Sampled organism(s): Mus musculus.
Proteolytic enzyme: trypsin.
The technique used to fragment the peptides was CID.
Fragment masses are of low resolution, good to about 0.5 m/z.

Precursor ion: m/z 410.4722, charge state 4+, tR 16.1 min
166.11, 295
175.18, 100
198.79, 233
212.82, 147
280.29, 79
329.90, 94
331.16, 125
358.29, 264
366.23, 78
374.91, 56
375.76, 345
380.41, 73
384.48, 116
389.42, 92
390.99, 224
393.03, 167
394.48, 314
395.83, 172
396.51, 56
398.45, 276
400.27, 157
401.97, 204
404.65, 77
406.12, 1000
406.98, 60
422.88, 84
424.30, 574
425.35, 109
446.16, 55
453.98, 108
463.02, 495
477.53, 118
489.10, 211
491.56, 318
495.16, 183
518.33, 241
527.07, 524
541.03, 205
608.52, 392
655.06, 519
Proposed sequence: [TMT6plex]-GHYQEHVIDRR (almost certain, 99%)
Formula: C68[13C]4H112N23[15N]O20; Calculated mass: 1637.8589 Da; Precursor error: +0.5 ppm; Bond coverage: 9 of 10; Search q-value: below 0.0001; Stretches of unproven order: G1-H2
Fragment annotation: b2 at 424.30; y8++ at 527.07; b9++ at 655.06; y7++ at 463.02; y9++ at 608.52; b6++ at 491.56; y2++ at 166.11; y6++ at 398.45; b4++ at 358.29; b10+++ at 489.10; b7++ at 541.03; b2++ at 212.82; y2 at 331.16; b2 isotope at 425.35; y1 at 175.18; y5++ at 329.90; b5++ at 422.88; y4++ at 280.29; y3 at 446.16